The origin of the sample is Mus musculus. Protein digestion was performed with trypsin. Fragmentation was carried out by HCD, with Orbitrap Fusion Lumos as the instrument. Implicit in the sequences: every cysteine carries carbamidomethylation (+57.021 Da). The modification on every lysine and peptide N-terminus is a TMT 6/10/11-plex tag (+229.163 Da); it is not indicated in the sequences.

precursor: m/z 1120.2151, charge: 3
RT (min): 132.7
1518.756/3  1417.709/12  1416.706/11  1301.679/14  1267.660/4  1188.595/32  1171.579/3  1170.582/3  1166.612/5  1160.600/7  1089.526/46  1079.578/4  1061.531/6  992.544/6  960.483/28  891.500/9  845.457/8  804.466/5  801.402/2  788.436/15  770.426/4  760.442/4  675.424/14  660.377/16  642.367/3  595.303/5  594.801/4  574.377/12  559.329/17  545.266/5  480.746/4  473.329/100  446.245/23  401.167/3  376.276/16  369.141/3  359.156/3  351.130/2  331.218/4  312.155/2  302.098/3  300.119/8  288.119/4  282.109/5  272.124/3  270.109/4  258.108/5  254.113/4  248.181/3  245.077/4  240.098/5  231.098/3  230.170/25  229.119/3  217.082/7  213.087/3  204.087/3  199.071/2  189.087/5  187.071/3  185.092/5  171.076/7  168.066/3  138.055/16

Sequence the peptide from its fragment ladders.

The precursor is at m/z 1120.2151, its charge is 3+, and its neutral mass is 3357.623 Da.

y-ion ladder, read starting at the C-terminus, from H2O plus a proton (19.018):
y1 376.276: +357.258 = K(+229.16)
y2 473.329: +97.053 = P
y3 574.377: +101.048 = T
y4 675.424: +101.047 = T
y5 804.466: +129.042 = E
y6 891.500: +87.034 = S
y7 992.544: +101.044 = T
y8 1079.578: +87.034 = S
y9 1166.612: +87.034 = S
y10 1267.660: +101.048 = T
Gap between the last y ion and the whole peptide (MH+): 2090.97 = an unassigned stretch

From the N-terminus, the b series, with one proton (1.007) as its origin:
b1 331.218: +330.211 = T with the terminal +229.16
b2 446.245: +115.027 = D
b3 559.329: +113.084 = L/I
b4 660.377: +101.048 = T
b5 788.436: +128.059 = Q
b6 845.457: +57.021 = G
b7 960.483: +115.026 = D
b8 1089.526: +129.043 = E
b9 1188.595: +99.069 = V
b10 1301.679: +113.084 = L/I
b11 1416.706: +115.027 = D

From b 1416.706, y 1267.660 and the neutral mass: 675.27 = an unassigned stretch

Reading, N- to C-terminus: TDLTQGDEVLD[675.27 Da]TSSTSETTPK (unresolved stretches are given as masses). I and L are not distinguished.

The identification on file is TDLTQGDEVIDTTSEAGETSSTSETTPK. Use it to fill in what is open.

675.27 = TTSEAGE (calculated 675.271)
The peptide's calculated mass is 3357.620 Da.

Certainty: 0.99
Annotation: 171.076 [int. TS-H2O], 187.071 [int. GE], 189.087 [int. TS], 199.071 [int. DT-H2O], 213.087 [int. ET-H2O], 217.082 [int. DT], 229.119 [int. DL], 230.170 [intact tag], 231.098 [int. ET], 240.098 [int. EAG-H2O], 245.077 [int. DE], 258.108 [int. EAG], 270.109 [int. SEA-H2O], 288.119 [int. SEA], 302.098 [int. GDE], 331.218 [b1], 359.156 [int. AGET], 376.276 [y1], 401.167 [int. GDEV], 446.245 [b2], 473.329 [y2], 559.329 [b3], 574.377 [y3], 642.367 [b4-H2O], 660.377 [b4], 675.424 [y4], 760.442 [a5], 770.426 [b5-H2O], 788.436 [b5], 804.466 [y5], 845.457 [b6], 891.500 [y6], 960.483 [b7], 992.544 [y7], 1061.531 [a8], 1079.578 [y8], 1089.526 [b8], 1160.600 [a9], 1166.612 [y9], 1170.582 [b9-H2O], 1171.579 [b9-NH3], 1188.595 [b9], 1267.660 [y10], 1301.679 [b10], 1416.706 [b11], 1417.709 [b11 13C]